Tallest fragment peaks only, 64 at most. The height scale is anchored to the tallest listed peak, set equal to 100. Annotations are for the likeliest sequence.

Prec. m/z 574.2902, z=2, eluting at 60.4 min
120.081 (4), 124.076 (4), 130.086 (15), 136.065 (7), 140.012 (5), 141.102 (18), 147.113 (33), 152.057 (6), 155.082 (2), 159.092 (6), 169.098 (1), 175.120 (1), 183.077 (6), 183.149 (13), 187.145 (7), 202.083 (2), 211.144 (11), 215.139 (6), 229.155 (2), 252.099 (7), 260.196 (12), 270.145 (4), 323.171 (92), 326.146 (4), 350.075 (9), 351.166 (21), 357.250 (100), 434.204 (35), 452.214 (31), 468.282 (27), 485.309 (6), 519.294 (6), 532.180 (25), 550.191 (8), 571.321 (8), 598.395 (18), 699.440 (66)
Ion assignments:
  147.11 y1
  260.20 y2
  357.25 y3
  485.31 y4
  598.40 y5
  699.44 y6
  183.08 b2
  350.08 b3
  550.19 b5
  130.09 y1-NH3
  468.28 y4-NH3
  252.10 b3-H3PO4
  351.17 b4-H3PO4
  452.21 b5-H3PO4
  532.18 b5-H2O
  155.08 a2
  183.15 internal PL-CO
  187.15 internal TL-CO
  211.14 internal PL
  215.14 internal TL
Candidate: [-17.0265]-QAS[+79.9663]VTLQPLK
Confidence: 0.99
Modified residues: cyclisation to pyroglutamate on the N-terminus and phosphorylation on S3 | Elemental formula: C48H83N12O18P | Calculated monoisotopic mass: 1146.5686 Da | Explained intensity: 67% | Bond coverage: 8 of 9 | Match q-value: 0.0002 | Source protein: Ribonuclease P protein subunit p38 (RPP38, P78345) | Residues: 251-260 | Protein's organism: Homo sapiens | Measured neutral mass: 1146.566 Da

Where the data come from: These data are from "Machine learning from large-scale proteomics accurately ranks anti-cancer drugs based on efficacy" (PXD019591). Organism of origin: Homo sapiens. The sample: material: cancer cell line. Digested with trypsin. Note that the instrument was Q Exactive Plus.